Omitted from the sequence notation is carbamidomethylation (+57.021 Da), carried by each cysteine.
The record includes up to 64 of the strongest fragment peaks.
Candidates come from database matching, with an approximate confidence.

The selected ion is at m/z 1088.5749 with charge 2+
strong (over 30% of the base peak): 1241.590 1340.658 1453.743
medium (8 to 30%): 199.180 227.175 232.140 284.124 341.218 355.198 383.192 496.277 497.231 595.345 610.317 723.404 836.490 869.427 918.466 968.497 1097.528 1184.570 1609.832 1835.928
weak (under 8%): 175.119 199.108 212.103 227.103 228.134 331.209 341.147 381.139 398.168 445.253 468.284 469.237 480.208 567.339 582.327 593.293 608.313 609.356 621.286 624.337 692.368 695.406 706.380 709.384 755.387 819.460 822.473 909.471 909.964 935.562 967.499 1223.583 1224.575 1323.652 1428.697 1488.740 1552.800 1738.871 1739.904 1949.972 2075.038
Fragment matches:
y1 175.12
internal PE-CO 199.11
a2 199.18
internal NP 212.10
internal PE 227.10
b2 227.18
internal IN 228.13
y2 232.14
internal PEG 284.12
y3 331.21
internal NPE 341.15
b3 341.22
internal PEGV 383.19
internal NPEG 398.17
y4 445.25
internal PEGVL 496.28
internal PEGVLV 595.35
y5 608.31
b6 624.34
a7 695.41
b7-NH3 706.38
b7 723.40
y6 755.39
b8-NH3 819.46
b8 836.49
y7 869.43
y17++ 918.47
b9 935.56
y8 968.50
y9 1097.53
y10 1184.57
y11-H2O 1223.58
y11-NH3 1224.58
y11 1241.59
y12 1340.66
y13 1453.74
y14 1552.80
y15 1609.83
y16 1738.87
y17 1835.93
y18 1949.97
Possible sequences:
1) IINPEGVLVGSEVNFYNVGR (confidence 99%)
Elemental formula: C98H154N26O30; Theoretical neutral mass: 2175.1324 Da; Error: +1.3 ppm; Share of listed intensity explained: 83%; Bonds covered: 18 of 19; Protein: Alkyl hydroperoxide reductase C (ahpC1, O66779); Organism: Aquifex aeolicus; Observed mass: 2175.135 Da; Cleavage: one end was not made by the enzyme; Order not shown by the fragments: none

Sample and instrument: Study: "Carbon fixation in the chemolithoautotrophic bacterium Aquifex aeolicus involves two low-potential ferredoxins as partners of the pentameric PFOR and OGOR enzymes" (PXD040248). The sample was sourced from Aquifex aeolicus. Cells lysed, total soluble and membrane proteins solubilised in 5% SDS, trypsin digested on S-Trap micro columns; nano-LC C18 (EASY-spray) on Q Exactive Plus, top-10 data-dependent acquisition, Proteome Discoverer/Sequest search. Digestion of the proteins employed trypsin. Fragmentation by HCD.